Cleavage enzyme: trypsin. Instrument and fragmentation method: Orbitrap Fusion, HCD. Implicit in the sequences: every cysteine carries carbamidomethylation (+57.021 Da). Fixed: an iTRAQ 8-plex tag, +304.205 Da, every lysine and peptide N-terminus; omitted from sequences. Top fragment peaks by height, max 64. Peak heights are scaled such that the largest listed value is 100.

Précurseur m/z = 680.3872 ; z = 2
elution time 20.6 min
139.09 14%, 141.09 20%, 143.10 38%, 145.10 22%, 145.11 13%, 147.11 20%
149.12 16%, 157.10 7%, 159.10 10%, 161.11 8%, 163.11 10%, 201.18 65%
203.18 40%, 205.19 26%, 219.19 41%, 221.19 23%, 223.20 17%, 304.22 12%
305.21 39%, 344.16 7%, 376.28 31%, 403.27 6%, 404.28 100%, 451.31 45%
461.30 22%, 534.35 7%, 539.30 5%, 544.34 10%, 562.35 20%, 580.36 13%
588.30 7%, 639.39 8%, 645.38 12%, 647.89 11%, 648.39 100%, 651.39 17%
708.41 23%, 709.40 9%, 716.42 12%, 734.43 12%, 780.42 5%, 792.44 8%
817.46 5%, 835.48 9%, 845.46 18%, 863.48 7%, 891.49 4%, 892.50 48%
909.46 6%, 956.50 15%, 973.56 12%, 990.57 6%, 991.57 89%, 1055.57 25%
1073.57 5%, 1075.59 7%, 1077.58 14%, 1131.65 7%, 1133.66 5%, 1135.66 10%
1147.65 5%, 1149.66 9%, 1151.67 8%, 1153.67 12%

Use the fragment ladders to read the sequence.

The 2+ precursor at m/z 680.3872 corresponds to a neutral mass of 1358.760 Da.

y ions read from the C-terminal end; the starting point is water plus a proton (19.018):
y1 451.31: +432.29 = K(+304.21)
y2 580.36: +129.05 = E
y3 651.39: +71.03 = A
y? 956.50: +305.11 = an unread stretch
Subtracting the last y ion from MH+: 403.27 = V with the terminal +304.21

b series read N-terminus first; origin at a proton (1.007):
b1 404.28: +403.27 = V with the terminal +304.21
b2 461.30: +57.02 = G
b3 562.35: +101.05 = T
b5 780.42: +218.07 = a gap that could be A + M(+15.99), or M + S
b6 909.46: +129.04 = E
Spacing between the final b ion and MH+ minus water: 432.30 = K(+304.21)

The complement of y 651.39 lies 147.03 from b 562.35: M(+15.99)

The match is VGTM[Oxidation]AEK (calculated mass 1358.769 Da).

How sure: almost certain, 99%
Fragment matches:
m/z 404.28: b1
m/z 648.39: precursor-64^2
m/z 892.50: y6-64
m/z 451.31: y1
m/z 376.28: a1
m/z 461.30: b2
m/z 562.35: b3
m/z 845.46: b6-64
m/z 651.39: y3
m/z 956.50: y6
m/z 580.36: y2
m/z 734.43: y4-64
m/z 716.42: b5-64
m/z 645.38: b4-64
m/z 544.34: b3-18
m/z 534.35: a3
m/z 909.46: b6
m/z 780.42: b5